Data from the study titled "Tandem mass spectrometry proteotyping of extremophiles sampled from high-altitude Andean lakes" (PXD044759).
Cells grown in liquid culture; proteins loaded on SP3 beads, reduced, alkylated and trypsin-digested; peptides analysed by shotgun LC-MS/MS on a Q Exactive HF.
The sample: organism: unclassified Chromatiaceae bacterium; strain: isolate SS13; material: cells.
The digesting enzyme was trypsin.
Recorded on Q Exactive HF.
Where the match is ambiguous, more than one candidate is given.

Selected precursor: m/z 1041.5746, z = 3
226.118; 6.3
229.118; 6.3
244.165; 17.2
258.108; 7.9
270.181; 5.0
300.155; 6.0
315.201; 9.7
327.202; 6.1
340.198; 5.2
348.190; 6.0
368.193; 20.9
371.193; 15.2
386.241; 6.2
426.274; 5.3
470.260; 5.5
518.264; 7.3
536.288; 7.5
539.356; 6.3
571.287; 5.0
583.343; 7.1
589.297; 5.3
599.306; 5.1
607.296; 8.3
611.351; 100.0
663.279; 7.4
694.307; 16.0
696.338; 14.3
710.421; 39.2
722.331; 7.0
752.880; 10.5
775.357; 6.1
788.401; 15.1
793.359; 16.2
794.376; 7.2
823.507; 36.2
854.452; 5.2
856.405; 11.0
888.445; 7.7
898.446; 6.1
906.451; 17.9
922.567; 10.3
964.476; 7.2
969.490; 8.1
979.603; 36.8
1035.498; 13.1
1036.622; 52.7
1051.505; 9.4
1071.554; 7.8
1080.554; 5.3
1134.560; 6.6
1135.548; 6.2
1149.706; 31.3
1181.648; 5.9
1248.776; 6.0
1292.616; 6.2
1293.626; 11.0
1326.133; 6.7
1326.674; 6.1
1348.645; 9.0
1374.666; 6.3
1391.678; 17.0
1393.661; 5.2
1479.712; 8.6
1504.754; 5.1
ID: AIYSTADALEQEVLAADLVIGGVLVPGAAAPK (confidence 0.99)
PTMs: none
Chemical formula: C141H232N34O45
Error: +3.5 ppm
Cleavages seen: 19 of 31
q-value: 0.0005
Neutral mass: 3121.702 Da
Peaks accounted for:
226.118; 6.3 internal PGA
229.118; 6.3 internal EV
244.165; 17.2 y2
258.108; 7.9 internal EQ
270.181; 5.0 internal VIG
300.155; 6.0 internal DAL
315.201; 9.7 y3
327.202; 6.1 internal VIGG
340.198; 5.2 n/a
348.190; 6.0 b3
368.193; 20.9 internal PGAAA
371.193; 15.2 internal LEQ
386.241; 6.2 y4
426.274; 5.3 n/a
470.260; 5.5 internal QEVL
518.264; 7.3 b5-H2O
536.288; 7.5 n/a
539.356; 6.3 n/a
571.287; 5.0 n/a
583.343; 7.1 n/a
589.297; 5.3 b6-H2O
599.306; 5.1 n/a
607.296; 8.3 n/a
611.351; 100.0 y7
663.279; 7.4 n/a
694.307; 16.0 n/a
696.338; 14.3 n/a
710.421; 39.2 y8
722.331; 7.0 b7
752.880; 10.5 n/a
775.357; 6.1 b8-H2O
788.401; 15.1 n/a
793.359; 16.2 b8
794.376; 7.2 n/a
823.507; 36.2 y9
854.452; 5.2 n/a
856.405; 11.0 n/a
888.445; 7.7 b9-H2O
898.446; 6.1 n/a
906.451; 17.9 b9
922.567; 10.3 y10
964.476; 7.2 n/a
969.490; 8.1 n/a
979.603; 36.8 y11
1035.498; 13.1 b10
1036.622; 52.7 y12
1051.505; 9.4 n/a
1071.554; 7.8 n/a
1080.554; 5.3 n/a
1134.560; 6.6 n/a
1135.548; 6.2 n/a
1149.706; 31.3 y13
1181.648; 5.9 n/a
1248.776; 6.0 y14
1292.616; 6.2 b12
1293.626; 11.0 n/a
1326.133; 6.7 n/a
1326.674; 6.1 n/a
1348.645; 9.0 n/a
1374.666; 6.3 b13-NH3
1391.678; 17.0 b13
1393.661; 5.2 n/a
1479.712; 8.6 n/a
1504.754; 5.1 b14